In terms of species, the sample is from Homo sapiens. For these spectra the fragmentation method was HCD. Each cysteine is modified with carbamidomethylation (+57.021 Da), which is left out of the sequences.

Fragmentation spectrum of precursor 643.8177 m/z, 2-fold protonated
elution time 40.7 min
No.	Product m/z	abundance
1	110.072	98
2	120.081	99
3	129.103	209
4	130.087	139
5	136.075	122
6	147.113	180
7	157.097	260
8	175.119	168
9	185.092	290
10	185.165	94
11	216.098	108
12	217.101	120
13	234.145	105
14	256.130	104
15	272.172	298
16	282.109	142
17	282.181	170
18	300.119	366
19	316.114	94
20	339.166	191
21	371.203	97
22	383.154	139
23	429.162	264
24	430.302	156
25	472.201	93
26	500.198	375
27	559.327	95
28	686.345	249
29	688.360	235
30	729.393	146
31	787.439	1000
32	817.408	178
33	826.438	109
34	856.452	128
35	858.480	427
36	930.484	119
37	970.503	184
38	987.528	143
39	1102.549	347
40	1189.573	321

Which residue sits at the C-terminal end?
Residue: lysine (K).

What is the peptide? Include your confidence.
PSDEAPMELGLK - 99%

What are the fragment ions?
787.439 [y7+] | 858.480 [y8+] | 500.198 [b5+] | 300.119 [b3+] | 1102.549 [y10+] | 1189.573 [y11+] | 185.092 [b2+] | 429.162 [b4+] | 157.097 [a2+] | 129.103 [y1-H2O+] | 147.113 [y1+] | 430.302 [y4+] | 282.109 [b3-H2O+] | 130.087 [y1-NH3+] | 316.114 [DEA internal] | 472.201 [a5+]

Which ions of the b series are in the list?
b2, b3, b4 and b5.